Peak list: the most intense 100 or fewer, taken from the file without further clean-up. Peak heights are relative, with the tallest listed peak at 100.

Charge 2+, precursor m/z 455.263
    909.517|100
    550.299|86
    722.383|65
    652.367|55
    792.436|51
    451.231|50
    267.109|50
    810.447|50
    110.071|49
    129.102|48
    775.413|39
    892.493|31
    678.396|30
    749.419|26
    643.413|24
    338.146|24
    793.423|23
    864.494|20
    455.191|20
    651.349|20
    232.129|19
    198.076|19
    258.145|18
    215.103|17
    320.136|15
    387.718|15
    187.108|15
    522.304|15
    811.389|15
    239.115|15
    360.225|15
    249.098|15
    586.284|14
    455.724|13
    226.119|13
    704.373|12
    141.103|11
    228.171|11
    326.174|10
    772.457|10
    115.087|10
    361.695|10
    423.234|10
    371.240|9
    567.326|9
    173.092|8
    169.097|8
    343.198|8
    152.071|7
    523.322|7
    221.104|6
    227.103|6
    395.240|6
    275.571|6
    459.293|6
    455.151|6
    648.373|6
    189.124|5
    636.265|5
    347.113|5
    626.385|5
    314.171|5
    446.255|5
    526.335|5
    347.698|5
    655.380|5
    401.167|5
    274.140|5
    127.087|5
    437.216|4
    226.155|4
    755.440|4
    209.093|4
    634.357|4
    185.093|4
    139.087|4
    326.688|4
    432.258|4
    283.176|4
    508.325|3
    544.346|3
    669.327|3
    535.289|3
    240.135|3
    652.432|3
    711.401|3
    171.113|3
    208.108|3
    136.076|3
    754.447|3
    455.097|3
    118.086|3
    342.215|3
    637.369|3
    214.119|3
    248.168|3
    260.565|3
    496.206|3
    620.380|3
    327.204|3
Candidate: HEAIVKNV
P(correct): 99%
Elemental formula: C40H68N12O12
Calculated mass: 908.5080 Da
Explained intensity: 50%
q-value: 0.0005
Precursor neutral mass: 908.511 Da
Stretches of unproven order: none
Marked peaks: 118.086 y1; 232.129 y2; 360.225 y3; 459.293 y4; 643.413 y6; 772.457 y7; 267.109 b2; 338.146 b3; 451.231 b4; 226.119 b4^2+; 550.299 b5; 678.396 b6; 792.436 b7; 214.119 y2-18; 215.103 y2-17; 342.215 y3-18; 343.198 y3-17; 626.385 y6-17; 754.447 y7-18; 249.098 b2-18; 320.136 b3-18; 775.413 b7-17; 387.718 b7-18^2+; 239.115 a2; 423.234 a4; 522.304 a5; 446.255 precursor-18^2+; 909.517 precursor; 228.171 internal VK; 314.171 internal EAI; 110.071 Imm-H
Probable co-eluting peptide: TPKPVEPAA [z=2] - 258.145 y3; 327.204 b3; 523.322 b5; 652.367 b6; 711.401 y7; 749.419 b7

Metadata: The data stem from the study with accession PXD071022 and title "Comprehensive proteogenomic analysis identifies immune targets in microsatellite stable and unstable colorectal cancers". Sample: Homo sapiens. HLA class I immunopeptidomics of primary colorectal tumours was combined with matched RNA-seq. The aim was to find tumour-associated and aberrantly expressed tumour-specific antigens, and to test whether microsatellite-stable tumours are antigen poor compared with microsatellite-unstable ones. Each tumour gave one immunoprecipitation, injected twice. Experimental condition: material: primary tumor tissue (large intestine); clinical group: mucinous adenocarcinoma; extract: HLA class I peptides (W6/32 immunoprecipitation). The peptides were measured without protease digestion. Recorded on Orbitrap Ascend.